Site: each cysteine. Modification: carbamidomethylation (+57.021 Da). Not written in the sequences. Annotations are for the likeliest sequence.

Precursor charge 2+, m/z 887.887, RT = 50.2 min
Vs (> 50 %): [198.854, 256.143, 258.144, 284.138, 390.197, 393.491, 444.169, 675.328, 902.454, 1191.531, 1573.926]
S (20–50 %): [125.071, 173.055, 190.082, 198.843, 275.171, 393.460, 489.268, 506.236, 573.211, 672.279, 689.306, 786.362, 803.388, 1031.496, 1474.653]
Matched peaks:
275.171 → y2 +QK
390.197 → y3 +D
489.268 → y4 +V
675.328 → y6 +GE
803.388 → y7 +Q
902.454 → y8 +V
1031.496 → y9 +E
1191.531 → y10 +C
689.306 → y11++ +W
1474.653 → y12 +P
173.055 → b2 +DG
258.144 → y2-NH3
786.362 → y7-NH3
256.143 → internal-PW-CO
284.138 → internal-PW
444.169 → internal-PWC
573.211 → internal-PWCE
672.279 → internal-PWCEV
Likeliest peptide: DGQPWCEVQGEVDQK (prob. 0.99)
PTMs: only the fixed ones
Chemical formula: C74H111N21O28S
Backbone bonds with an ion: 11 of 14
Precursor neutral mass: 1773.759 Da
Order not fixed by the main ion series: D1-G2, G10-E11, Q14-K15

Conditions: Taxonomy: Bos taurus. Sample conditions: strain: TBL20 (BL20 infected with Theileria annulata Hissar); material: extracellular vesicles from culture supernatant; treatment: Theileria annulata infection; time: 12 hours conditioning; medium: RPMI with 20% EV-depleted fetal calf serum; extract: ultracentrifugation EV pellet, tryptic digest. Protease: trypsin. Acquisition instrument: Q Exactive.